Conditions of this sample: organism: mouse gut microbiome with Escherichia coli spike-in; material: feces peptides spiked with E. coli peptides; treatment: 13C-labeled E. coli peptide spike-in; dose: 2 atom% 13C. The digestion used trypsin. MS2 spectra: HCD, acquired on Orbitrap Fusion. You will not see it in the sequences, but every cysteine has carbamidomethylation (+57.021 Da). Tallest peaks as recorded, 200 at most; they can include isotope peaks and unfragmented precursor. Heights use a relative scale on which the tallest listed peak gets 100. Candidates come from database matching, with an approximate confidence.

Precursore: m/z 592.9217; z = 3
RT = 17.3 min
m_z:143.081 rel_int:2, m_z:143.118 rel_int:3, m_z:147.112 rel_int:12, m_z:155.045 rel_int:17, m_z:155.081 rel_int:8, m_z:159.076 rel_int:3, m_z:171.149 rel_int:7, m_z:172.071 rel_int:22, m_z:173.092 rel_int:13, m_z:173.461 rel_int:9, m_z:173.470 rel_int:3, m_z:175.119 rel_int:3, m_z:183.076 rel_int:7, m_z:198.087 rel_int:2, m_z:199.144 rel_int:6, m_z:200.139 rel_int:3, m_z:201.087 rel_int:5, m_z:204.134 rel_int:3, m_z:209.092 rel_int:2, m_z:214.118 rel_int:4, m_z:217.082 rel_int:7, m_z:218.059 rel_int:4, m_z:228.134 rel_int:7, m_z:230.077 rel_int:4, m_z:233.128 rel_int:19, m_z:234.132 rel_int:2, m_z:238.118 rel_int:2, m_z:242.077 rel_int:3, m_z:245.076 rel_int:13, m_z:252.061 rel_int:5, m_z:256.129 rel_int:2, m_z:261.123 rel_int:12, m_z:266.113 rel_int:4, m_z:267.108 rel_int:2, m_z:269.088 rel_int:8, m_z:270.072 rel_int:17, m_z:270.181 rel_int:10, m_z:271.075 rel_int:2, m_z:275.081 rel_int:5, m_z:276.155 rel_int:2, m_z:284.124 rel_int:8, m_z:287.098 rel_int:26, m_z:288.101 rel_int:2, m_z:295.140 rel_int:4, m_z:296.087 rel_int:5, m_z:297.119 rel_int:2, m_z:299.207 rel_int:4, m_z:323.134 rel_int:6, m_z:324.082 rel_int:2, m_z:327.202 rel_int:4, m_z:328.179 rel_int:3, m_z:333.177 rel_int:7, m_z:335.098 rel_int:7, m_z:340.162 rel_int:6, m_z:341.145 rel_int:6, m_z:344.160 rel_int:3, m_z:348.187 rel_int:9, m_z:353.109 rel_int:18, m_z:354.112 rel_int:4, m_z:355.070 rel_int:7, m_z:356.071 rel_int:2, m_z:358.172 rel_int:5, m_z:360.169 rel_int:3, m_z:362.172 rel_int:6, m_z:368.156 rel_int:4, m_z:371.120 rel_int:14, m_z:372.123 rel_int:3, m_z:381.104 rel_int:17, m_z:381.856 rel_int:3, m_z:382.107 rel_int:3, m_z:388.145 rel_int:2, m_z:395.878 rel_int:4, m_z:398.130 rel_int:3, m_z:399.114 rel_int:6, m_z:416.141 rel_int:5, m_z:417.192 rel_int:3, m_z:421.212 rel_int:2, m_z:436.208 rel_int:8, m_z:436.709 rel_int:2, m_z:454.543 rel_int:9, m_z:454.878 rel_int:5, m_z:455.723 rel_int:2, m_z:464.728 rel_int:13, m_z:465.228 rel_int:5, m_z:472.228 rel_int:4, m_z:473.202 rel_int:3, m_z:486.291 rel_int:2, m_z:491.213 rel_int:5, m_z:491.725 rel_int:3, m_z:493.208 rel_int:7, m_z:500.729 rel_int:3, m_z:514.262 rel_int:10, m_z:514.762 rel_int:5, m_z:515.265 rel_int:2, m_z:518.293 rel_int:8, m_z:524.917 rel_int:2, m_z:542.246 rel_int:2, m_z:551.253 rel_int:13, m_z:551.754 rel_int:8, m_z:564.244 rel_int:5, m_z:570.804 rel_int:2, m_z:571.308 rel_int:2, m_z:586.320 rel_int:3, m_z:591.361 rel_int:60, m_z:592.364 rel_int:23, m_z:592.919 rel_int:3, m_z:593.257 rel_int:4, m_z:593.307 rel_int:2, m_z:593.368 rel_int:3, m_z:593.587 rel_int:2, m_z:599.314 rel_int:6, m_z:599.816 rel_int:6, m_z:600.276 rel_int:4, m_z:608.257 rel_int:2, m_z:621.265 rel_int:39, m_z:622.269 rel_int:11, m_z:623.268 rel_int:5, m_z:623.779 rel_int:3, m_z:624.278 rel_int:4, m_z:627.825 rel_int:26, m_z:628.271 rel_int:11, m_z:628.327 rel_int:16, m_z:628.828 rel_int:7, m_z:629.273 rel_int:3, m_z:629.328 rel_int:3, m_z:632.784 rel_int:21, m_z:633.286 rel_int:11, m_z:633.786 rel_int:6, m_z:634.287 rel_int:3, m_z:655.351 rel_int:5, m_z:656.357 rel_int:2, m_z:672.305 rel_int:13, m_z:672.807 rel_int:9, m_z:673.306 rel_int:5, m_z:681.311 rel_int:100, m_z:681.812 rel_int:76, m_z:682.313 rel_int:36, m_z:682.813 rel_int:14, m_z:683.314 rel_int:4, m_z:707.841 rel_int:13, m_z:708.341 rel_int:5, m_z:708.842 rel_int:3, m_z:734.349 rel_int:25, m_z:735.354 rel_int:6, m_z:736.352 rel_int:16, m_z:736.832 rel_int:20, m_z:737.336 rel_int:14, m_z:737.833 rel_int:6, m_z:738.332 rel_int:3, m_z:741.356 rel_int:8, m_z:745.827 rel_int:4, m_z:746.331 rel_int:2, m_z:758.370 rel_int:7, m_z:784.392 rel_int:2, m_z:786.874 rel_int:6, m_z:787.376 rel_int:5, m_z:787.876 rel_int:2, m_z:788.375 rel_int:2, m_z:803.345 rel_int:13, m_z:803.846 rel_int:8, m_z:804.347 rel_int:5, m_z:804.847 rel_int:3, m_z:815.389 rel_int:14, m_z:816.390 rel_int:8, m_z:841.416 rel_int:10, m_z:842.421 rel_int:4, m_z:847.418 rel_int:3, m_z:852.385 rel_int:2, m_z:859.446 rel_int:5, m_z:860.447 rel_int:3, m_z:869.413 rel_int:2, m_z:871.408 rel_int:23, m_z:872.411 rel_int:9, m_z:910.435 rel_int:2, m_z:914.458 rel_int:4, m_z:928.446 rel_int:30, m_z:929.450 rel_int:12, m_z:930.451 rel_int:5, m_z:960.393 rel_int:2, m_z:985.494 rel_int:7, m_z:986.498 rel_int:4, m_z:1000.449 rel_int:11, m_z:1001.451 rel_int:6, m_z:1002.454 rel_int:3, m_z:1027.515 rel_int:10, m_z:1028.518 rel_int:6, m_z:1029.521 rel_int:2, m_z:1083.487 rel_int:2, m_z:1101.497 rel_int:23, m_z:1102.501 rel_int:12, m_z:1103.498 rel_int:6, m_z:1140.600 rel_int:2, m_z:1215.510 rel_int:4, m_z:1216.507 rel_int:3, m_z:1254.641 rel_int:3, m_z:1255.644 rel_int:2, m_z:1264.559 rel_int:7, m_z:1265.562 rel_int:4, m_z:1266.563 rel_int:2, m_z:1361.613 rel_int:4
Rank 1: GNDEPYTEHIGACGEK
How sure: 99%
Modifications: only the fixed ones
Chemical formula: C73H109N21O29S
Monoisotopic mass: 1775.7421 Da
Explained intensity: 54%
Cleavage: one end was not made by the enzyme
Matched peaks:
681.311 y12^2
681.812 y12^2 M+1
621.265 y6
682.313 y12^2 M+2
287.098 b3
734.349 y7
871.408 y8
1101.497 y10
172.071 b2
632.784 y11^2
736.832 y13-H2O^2
233.128 int PY-CO
270.072 b3-NH3
155.045 b2-NH3
737.336 y13-H2O^2 M+1
682.813 y12^2 M+3
803.345 y14^2
672.305 y12-H2O^2
551.253 y10^2
245.076 int DE
1102.501 y10 M+1
261.123 int PY
147.112 y1
633.286 y11^2 M+1
622.269 y6 M+1
1000.449 y9
628.271 int PYTEH
872.411 y8 M+1
672.807 y12-H2O^2 M+1
436.208 y8^2
803.846 y14^2 M+1
741.356 int PYTEHI
551.754 y10^2 M+1
269.088 b3-H2O
217.082 int DE-CO
1264.559 y11
333.177 y3
493.208 y4
362.172 int PYT
735.354 y7 M+1
1103.498 y10 M+2
737.833 y13-H2O^2 M+2
633.786 y11^2 M+2
1001.451 y9 M+1
399.114 b4-NH3
673.306 y12-H2O^2 M+2
804.347 y14^2 M+2
564.244 y5
491.213 int EPYT
623.268 y6 M+2
416.141 b4
230.077 int ND
1265.562 y11 M+1
368.156 int TEH
593.257 prec^3 M+1
745.827 y13^2
1361.613 y12
218.059 int CG
344.160 int PYT-H2O
491.725 y9-H2O^2
398.130 b4-H2O
1002.454 y9 M+2
500.729 y9^2
629.273 int PYTEH M+1
738.332 y13-H2O^2 M+3
623.779 y11-H2O^2
804.847 y14^2 M+3
634.287 y11^2 M+3
592.919 prec^3
288.101 b3 M+1
388.145 a4
234.132 int PY-CO M+1
271.075 b3-NH3 M+1
436.709 y8^2 M+1
276.155 y2
542.246 y10-H2O^2
1266.563 y11 M+2
1083.487 y10-H2O
746.331 y13^2 M+1
267.108 int EH
593.587 prec^3 M+2